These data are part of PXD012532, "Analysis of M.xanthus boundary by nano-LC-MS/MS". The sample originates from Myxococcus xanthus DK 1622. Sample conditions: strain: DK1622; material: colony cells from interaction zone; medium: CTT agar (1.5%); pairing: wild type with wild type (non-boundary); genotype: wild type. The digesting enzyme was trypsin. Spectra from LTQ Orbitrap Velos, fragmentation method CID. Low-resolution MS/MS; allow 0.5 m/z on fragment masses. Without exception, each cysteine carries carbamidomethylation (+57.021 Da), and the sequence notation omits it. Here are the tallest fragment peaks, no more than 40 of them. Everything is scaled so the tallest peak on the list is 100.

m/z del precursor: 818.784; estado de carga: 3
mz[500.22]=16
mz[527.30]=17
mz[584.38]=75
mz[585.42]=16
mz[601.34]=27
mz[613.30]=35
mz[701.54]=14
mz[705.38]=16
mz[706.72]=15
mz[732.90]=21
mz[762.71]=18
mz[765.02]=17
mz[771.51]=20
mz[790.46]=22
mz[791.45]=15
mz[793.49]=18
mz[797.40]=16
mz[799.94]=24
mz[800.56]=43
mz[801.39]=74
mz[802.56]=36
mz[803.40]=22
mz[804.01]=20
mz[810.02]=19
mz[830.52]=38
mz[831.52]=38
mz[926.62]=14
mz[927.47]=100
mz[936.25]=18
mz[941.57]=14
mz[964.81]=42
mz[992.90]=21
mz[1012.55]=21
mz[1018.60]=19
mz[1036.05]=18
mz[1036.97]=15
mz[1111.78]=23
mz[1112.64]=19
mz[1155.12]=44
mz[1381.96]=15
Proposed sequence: VITGQNQLQNLGDFGATLGGPILK (strong)
Modifications: none | Molecular formula: C109H180N30O34 | Monoisotopic mass: 2453.3278 Da | Matched intensity: 36% | Bond coverage: 8 of 23 | Species: Myxococcus xanthus | Cleavage: one end was not made by the enzyme
Labelled peaks: 527.30 y5, 584.38 y6, 926.62 y10, 801.39 y16(2+), 613.30 b6, 765.02 b14(2+), 793.49 b15(2+), 936.25 b18(2+), 964.81 b19(2+), 992.90 b20(2+), 1155.12 b23(2+), 585.42 y6 iso1